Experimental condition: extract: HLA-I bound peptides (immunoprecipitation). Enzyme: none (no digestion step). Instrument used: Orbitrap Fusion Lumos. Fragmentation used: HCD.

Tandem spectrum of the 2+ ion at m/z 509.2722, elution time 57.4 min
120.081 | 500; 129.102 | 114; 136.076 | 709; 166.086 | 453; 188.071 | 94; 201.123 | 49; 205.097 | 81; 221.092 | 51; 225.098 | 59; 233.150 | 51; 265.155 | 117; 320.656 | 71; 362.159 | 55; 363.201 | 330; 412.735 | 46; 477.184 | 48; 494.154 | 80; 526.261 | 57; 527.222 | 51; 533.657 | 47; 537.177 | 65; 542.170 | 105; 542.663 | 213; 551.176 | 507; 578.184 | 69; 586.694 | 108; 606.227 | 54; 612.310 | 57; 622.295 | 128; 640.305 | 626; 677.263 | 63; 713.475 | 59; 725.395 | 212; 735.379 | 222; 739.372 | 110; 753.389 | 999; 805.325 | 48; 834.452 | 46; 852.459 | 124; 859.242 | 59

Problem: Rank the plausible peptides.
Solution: ISSHTNIVF (almost certain, 99%)

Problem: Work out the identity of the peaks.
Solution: 120.081 imm F; 166.086 y1; 201.123 b2; 225.098 int(SH); 265.155 y2; 320.656 b6++; 526.261 b5; 612.310 a6; 622.295 b6-H2O; 640.305 b6; 725.395 a7; 735.379 b7-H2O; 753.389 b7; 834.452 b8-H2O; 852.459 b8

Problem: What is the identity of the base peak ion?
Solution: Assignment for m/z 753.389: b7, i.e. the first 7 residues (ISSHTNI), charge 1+.

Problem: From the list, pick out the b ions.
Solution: b2, b5, b6, b7 and b8.

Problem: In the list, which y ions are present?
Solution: y1 and y2.

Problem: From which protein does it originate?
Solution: Lysosomal Pro-X carboxypeptidase (PRCP, P42785), residues 416 to 424.